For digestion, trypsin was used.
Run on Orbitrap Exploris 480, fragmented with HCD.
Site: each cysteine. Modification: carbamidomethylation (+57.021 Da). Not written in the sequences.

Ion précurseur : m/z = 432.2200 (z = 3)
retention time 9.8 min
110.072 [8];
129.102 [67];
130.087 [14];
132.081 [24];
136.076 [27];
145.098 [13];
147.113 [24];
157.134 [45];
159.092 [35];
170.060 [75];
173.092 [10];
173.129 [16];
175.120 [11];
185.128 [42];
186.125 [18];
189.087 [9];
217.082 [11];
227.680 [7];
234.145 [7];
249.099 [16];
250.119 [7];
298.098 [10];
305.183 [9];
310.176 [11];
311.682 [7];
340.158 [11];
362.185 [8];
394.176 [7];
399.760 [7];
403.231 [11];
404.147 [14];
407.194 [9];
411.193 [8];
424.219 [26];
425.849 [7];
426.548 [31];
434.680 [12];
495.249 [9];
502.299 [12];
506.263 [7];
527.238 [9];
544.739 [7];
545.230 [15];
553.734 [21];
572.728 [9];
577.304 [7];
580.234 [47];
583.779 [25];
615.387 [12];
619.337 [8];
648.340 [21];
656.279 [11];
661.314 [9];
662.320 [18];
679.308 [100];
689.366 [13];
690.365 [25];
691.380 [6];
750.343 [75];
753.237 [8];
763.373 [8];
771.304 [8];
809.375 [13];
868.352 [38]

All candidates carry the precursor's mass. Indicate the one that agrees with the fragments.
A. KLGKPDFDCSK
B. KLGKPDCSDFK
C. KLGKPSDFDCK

Option: A; peptide: KLGKPDFDCSK. The b and y ions that match come to 9 for A, 7 for B and 6 for C.

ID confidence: 0.99
Fragment annotation:
* 129.10 = y1-H2O
* 130.09 = y1-NH3
* 147.11 = y1
* 234.15 = y2
* 311.68 = b6-NH3++
* 394.18 = y3
* 426.55 = parent-NH3+++
* 434.68 = y7++
* 527.24 = y9++
* 583.78 = y10++
* 656.28 = y5
* 771.30 = y6
* 868.35 = y7